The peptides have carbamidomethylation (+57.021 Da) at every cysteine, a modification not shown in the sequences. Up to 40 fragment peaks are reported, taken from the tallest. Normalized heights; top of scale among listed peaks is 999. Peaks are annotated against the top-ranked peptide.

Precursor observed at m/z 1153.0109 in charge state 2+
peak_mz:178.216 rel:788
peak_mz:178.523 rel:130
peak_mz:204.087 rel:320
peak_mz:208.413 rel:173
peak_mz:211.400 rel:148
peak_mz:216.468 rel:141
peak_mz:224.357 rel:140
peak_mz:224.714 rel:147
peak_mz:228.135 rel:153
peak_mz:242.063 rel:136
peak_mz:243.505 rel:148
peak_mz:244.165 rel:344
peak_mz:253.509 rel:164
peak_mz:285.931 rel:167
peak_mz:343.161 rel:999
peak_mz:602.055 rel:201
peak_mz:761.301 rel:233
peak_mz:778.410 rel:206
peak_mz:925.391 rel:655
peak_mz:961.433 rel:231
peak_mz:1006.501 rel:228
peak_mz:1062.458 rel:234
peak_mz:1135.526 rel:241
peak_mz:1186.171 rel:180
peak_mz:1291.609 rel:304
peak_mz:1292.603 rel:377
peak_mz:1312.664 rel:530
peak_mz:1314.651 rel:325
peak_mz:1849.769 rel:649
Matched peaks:
761.30: y6
961.43: y8
1062.46: y9
1849.77: y17
925.39: y17²⁺
228.14: b2
343.16: b3
Top candidate: VQDIPTGADSCVTSLSCDSHR
Match confidence: 0.90
Mass error: -1.7 ppm
Bonds covered: 6 of 20
Protein: Regulatory-associated protein of mTOR (RPTOR, Q8N122)
Location: 1158-1178
Organism: Homo sapiens
Order not fixed by the main ion series: V1-Q2, P5-V12, S14-L15, S16-R21

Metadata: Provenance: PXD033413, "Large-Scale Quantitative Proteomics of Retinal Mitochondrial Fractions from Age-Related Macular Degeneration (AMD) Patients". Origin (species): Homo sapiens. Recorded for this sample: material: retinal pigment epithelium, organelle-enriched fraction; clinical group: early AMD (Minnesota Grading System stage 2). Digestion enzyme: trypsin. The spectra were recorded on Orbitrap Fusion Lumos.